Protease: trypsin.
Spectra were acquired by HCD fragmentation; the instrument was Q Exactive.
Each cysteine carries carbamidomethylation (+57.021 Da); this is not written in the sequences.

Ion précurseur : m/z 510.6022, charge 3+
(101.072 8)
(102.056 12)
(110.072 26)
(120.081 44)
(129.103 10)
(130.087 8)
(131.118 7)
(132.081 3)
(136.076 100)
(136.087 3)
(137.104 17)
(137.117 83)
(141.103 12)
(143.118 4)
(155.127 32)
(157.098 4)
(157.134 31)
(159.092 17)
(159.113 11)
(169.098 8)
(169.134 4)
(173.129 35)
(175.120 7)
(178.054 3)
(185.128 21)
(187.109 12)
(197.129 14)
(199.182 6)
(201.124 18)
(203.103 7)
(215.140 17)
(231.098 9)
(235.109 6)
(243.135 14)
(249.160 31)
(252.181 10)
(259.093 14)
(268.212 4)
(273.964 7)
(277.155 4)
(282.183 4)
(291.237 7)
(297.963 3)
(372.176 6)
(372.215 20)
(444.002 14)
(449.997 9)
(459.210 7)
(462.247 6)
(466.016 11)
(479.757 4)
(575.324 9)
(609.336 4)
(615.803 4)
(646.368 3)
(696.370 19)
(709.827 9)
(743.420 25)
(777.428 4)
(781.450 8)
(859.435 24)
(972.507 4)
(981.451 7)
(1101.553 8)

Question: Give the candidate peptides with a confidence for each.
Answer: VSLEEIYSGCTK[Label:13C(6)15N(2)]K[Label:13C(6)15N(2)]
Posterior probability: 0.99

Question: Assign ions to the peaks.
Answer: immonium Y (136.076) | y1-H2O+ (137.117) | y1+ (155.127) | y7+ (859.435) | y6+ (696.370) | b2+ (187.109) | immonium E (102.056) | a2+ (159.113) | y9+ (1101.553) | b2-H2O+ (169.098) | y2+ (291.237) | internal SLEE (459.210) | internal LEE (372.176) | y10++ (615.803) | y8+ (972.507) | y5+ (609.336) | b3-H2O+ (282.183)

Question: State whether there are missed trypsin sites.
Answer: It has none.